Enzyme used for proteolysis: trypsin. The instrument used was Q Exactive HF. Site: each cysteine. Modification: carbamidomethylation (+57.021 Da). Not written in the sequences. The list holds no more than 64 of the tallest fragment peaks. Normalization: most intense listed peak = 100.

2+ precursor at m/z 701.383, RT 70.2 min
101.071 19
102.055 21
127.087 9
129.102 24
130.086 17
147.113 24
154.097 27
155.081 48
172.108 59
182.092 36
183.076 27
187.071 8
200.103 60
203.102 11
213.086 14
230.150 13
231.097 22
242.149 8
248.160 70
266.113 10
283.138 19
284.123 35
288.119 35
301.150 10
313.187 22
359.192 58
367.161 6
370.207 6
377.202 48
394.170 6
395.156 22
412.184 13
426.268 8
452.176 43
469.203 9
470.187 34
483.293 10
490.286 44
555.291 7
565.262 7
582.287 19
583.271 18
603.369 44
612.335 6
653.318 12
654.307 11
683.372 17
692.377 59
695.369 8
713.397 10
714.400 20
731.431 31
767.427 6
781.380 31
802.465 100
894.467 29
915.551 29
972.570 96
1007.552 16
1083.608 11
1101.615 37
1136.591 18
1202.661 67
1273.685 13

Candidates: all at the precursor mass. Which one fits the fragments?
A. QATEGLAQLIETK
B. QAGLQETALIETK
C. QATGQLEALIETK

QATEGLAQLIETK, option A.

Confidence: confident, 99%
Identified fragments: 147.113 [y1]; 248.160 [y2]; 377.202 [y3]; 490.286 [y4]; 603.369 [y5]; 731.431 [y6]; 802.465 [y7]; 915.551 [y8]; 972.570 [y9]; 1101.615 [y10]; 1202.661 [y11]; 200.103 [b2]; 301.150 [b3]; 129.102 [y1-H2O]; 130.086 [y1-NH3]; 230.150 [y2-H2O]; 359.192 [y3-H2O]; 714.400 [y6-NH3]; 1083.608 [y10-H2O]; 182.092 [b2-H2O]; 183.076 [b2-NH3]; 283.138 [b3-H2O]; 284.123 [b3-NH3]; 412.184 [b4-H2O]; 469.203 [b5-H2O]; 470.187 [b5-NH3]; 582.287 [b6-H2O]; 583.271 [b6-NH3]; 653.318 [b7-H2O]; 654.307 [b7-NH3]; 781.380 [b8-H2O]; 894.467 [b9-H2O]; 1007.552 [b10-H2O]; 1136.591 [b11-H2O]; 101.071 [a1]; 172.108 [a2]; 692.377 [precursor-H2O^2]; 187.071 [EG internal]; 203.102 [TE-CO internal]; 213.086 [TE-H2O internal]; 231.097 [TE internal]; 242.149 [QL internal]; 288.119 [TEG internal]; 313.187 [LAQ internal]; 370.207 [GLAQ internal]; 426.268 [LAQL internal]; 102.055 [E immonium]